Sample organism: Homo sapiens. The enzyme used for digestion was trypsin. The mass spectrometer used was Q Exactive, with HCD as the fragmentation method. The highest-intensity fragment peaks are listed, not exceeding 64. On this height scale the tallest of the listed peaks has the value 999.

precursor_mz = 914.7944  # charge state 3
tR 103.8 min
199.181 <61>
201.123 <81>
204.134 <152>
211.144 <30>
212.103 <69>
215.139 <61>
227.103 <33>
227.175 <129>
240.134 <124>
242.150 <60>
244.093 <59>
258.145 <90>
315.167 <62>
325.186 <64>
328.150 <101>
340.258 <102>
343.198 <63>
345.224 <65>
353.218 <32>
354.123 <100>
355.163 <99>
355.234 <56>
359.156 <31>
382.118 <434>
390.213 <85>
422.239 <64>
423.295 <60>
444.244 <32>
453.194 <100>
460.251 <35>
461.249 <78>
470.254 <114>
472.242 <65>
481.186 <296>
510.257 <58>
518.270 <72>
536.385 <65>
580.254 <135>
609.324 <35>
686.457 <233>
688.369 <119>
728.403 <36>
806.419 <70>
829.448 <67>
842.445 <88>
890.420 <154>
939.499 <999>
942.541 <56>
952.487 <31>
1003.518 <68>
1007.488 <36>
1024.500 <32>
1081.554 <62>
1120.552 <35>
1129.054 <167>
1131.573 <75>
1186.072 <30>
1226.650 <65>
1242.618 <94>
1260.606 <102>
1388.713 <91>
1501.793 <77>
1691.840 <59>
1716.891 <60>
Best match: GISLNPEQWSQLKEQISDIDDAVR as its M+1 isotope (medium); else GISLN(+0.98)PEQWSQLKEQISDIDDAVR (very low)
Species: Homo sapiens
Peak identities (top candidate):
b3-H2O: 240.134
b3: 258.145
SLN internal: 315.167
LNP internal: 325.186
y3: 345.224
b4-H2O: 353.218
PEQ internal: 355.163
y4: 460.251
y6: 688.369
y14-H2O^2+: 806.419
y8: 890.420
y9: 1003.518
b9-H2O: 1007.488
y19-NH3^2+: 1120.552
y19^2+: 1129.054
y10: 1131.573
y20^2+: 1186.072
y21^2+: 1242.618
y11: 1260.606
y12: 1388.713
y13: 1501.793
y15: 1716.891